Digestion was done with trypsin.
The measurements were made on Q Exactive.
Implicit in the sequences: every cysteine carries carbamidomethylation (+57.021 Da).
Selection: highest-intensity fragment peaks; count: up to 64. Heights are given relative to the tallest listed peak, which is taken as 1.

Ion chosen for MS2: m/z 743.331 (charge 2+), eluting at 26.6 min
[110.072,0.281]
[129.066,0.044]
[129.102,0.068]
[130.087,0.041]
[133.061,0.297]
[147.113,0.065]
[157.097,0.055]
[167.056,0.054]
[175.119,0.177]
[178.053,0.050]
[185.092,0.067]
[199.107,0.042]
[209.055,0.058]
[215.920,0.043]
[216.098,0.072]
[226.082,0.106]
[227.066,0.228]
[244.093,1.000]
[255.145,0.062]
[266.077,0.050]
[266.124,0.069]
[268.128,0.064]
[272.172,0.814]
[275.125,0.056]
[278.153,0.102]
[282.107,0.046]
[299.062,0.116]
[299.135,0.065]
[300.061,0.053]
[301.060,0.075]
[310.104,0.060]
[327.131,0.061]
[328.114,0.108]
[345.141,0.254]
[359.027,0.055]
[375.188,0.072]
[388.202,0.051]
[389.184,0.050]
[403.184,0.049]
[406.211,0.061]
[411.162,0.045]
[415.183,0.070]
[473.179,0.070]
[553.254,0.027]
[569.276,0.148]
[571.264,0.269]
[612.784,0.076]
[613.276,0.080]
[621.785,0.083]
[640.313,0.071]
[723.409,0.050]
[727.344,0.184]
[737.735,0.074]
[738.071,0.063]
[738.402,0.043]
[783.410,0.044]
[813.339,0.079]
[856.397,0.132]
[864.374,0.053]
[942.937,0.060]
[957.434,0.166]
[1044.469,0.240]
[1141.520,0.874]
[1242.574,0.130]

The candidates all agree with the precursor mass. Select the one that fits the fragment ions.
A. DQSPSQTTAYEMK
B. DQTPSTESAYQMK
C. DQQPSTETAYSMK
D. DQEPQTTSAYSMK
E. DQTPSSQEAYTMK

Candidate B.

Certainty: high
Ions assigned: {"y1-H2O+": 129.102, "y1-NH3+": 130.087, "y1+": 147.113, "int PS-CO": 157.097, "int PS": 185.092, "int TP": 199.107, "a2+": 216.098, "b2-H2O+": 226.082, "b2-NH3+": 227.066, "b2+": 244.093, "y2+": 278.153, "b3-H2O+": 327.131, "b3-NH3+": 328.114, "b3+": 345.141, "y3-H2O+": 388.202, "y3-NH3+": 389.184, "y3+": 406.211, "int PSTE": 415.183, "y4+": 569.276, "y10++": 571.264, "y11-H2O++": 612.784, "y11-NH3++": 613.276, "y11++": 621.785, "y5+": 640.313, "y6+": 727.344, "y7+": 856.397, "y8+": 957.434, "y9+": 1044.469, "y10+": 1141.520, "y11+": 1242.574}